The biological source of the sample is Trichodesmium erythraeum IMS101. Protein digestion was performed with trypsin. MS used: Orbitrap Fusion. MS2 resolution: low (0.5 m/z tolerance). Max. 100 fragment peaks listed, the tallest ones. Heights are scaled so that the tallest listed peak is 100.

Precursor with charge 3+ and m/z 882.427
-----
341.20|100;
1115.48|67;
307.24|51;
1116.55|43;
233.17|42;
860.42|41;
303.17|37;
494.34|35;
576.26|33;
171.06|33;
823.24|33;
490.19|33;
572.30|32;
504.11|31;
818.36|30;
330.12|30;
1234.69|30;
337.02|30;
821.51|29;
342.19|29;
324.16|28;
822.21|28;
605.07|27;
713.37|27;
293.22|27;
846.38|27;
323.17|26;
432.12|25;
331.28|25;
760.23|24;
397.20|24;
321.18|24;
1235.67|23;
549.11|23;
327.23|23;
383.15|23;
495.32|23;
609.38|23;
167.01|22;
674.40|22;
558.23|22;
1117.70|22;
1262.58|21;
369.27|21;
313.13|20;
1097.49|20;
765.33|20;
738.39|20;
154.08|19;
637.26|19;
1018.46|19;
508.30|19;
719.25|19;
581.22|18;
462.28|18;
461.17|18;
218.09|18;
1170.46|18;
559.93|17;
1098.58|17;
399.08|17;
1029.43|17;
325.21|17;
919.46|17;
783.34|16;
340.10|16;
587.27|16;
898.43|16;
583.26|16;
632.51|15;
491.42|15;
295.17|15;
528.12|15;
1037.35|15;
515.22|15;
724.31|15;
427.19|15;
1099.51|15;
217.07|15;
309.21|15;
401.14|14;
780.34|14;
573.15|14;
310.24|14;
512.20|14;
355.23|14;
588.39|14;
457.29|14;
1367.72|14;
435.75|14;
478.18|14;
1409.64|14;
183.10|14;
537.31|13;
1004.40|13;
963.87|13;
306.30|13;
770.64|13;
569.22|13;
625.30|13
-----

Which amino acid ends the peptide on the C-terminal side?
The residue is lysine (K).

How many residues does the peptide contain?
Peptide length = 23 residues.

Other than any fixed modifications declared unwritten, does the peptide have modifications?
No, nothing to report.

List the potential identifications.
1) LTDAVEMSELFFFPTVELNEDAK - 0.99

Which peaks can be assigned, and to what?
218.09 y2; 330.12 b3; 383.15 b4-H2O; 401.14 b4; 462.28 y4; 558.23 y5-H2O or y10++; 576.26 y5; 760.23 b7; 818.36 y7; 1018.46 y9; 1097.49 y10-H2O; 1098.58 y10-H2O isotope; 1115.48 y10; 1116.55 y10 isotope; 1262.58 y11; 1409.64 y12

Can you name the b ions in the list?
b3, b4 and b7.

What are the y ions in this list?
y2, y4, y5, y7, y9, y10, y11 and y12.